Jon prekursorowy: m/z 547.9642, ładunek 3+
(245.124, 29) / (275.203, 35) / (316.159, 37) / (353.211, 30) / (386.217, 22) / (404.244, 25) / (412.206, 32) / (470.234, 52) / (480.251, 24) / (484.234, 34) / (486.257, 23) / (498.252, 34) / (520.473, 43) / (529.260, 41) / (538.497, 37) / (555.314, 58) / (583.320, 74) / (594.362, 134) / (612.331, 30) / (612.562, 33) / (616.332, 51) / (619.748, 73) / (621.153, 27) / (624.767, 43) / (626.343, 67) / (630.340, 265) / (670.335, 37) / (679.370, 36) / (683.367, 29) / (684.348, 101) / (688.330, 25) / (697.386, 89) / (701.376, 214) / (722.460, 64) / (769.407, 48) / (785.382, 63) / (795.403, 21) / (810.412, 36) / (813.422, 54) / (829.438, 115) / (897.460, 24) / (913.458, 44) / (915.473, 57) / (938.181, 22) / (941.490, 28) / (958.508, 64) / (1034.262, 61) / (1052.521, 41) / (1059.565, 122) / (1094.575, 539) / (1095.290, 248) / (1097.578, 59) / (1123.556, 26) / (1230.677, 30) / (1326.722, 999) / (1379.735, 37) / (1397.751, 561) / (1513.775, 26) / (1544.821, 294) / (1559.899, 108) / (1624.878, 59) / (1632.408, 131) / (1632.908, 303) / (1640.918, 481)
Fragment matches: 245.124 -> b2, 275.203 -> y2, 316.159 -> b3, 404.244 -> y3, 470.234 -> b5, 484.234 -> internal PEEK, 498.252 -> b10-NH3²⁺, 555.314 -> b11²⁺, 583.320 -> b6, 612.331 -> y5-H2O, 626.343 -> internal PGITEK, 630.340 -> y5, 683.367 -> y6-H2O, 684.348 -> b7, 701.376 -> y6, 795.403 -> b8-H2O, 813.422 -> b8, 829.438 -> y7, 941.490 -> b9, 958.508 -> y8, 1059.565 -> y9, 1326.722 -> y12, 1379.735 -> y13-H2O, 1397.751 -> y13, 1544.821 -> y14
Top hit: PFAPGITEKAPEEKK
How sure: 99%
Alternatives: none
Molecular formula: C75H120N18O23 | Calculated monoisotopic mass: 1640.8774 Da | Explained intensity: 51% | Backbone bonds with an ion: 12 of 14 | Protein: Perilipin-3 (PLIN3, O60664) | Protein positions: 420-434 | Taxon: Homo sapiens | Observed mass: 1640.871 Da | Order not shown by the fragments: P4-G5

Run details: Species: Homo sapiens. Digestion: none; peptides measured without protease treatment. The instrument was Bruker Daltonics timsTOF series.